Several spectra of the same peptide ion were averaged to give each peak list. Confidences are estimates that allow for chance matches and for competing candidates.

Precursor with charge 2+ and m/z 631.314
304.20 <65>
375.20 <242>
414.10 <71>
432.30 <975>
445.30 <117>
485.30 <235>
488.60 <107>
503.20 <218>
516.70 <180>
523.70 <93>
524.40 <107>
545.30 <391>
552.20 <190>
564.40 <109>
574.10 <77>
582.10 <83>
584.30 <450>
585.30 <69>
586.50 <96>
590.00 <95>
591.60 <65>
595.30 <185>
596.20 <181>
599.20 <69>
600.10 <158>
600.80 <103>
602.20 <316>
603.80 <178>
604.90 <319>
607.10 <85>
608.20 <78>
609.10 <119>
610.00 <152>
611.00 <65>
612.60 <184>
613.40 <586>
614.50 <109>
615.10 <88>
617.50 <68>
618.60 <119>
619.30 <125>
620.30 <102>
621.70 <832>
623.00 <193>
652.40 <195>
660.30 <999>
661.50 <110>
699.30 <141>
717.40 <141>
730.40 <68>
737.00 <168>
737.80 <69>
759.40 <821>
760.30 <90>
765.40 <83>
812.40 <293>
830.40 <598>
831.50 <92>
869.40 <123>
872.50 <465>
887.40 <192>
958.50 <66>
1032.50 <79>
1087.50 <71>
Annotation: 304.20: y2, 375.20: y3, 432.30: y4, 545.30: y5, 660.30: y6, 759.40: y7, 872.50: y8, 1032.50: y9, 503.20: b5, 602.20: b6, 717.40: b7, 830.40: b8, 887.40: b9, 958.50: b10, 1087.50: b11, 414.10: y4-18, 485.30: b5-18, 584.30: b6-18, 699.30: b7-18, 812.40: b8-18, 869.40: b9-18, 760.30: y7 isotope, 831.50: b8 isotope
Ranked matches:
* GTAC[+57.0215]LVDIGAER: 99%
PTMs: carbamidomethylation on C4
Backbone bonds with an ion: 9 of 11

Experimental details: The sample under study is from Schizosaccharomyces pombe. The fragments were produced by CID. Expect fragment mass errors of up to 0.5 m/z.